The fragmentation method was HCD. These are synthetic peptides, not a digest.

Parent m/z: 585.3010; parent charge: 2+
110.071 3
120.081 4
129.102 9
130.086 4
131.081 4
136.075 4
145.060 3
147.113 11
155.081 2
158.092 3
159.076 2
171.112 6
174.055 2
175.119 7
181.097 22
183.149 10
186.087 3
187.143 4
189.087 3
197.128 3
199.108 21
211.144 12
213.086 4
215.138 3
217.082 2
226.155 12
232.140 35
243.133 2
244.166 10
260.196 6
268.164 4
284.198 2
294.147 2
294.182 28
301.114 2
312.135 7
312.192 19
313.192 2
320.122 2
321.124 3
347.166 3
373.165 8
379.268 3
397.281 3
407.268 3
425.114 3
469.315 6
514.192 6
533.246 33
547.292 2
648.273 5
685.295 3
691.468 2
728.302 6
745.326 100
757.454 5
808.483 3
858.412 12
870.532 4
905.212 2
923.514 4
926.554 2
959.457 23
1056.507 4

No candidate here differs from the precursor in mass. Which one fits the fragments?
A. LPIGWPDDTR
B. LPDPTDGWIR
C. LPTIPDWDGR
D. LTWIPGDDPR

Answer: C, LPTIPDWDGR. Series b and y, matched ions: 4 for A, 4 for B, 12 for C and 3 for D.

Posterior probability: 0.99
Peak identities: 158.09 y1-17; 171.11 int. PT-28; 175.12 y1; 181.10 int. PT-18; 183.15 a2; 187.14 int. TI-28; 197.13 int. TI-18; 199.11 int. PT; 211.14 b2; 213.09 int. PD; 215.14 int. TI; 232.14 y2; 284.20 a3; 294.18 b3-18; 312.19 b3; 347.17 y3; 373.17 y6(2+); 407.27 b4-18; 514.19 int. PDWD; 533.25 y4; 648.27 y5; 728.30 y6-17; 745.33 y6; 858.41 y7; 959.46 y8; 1056.51 y9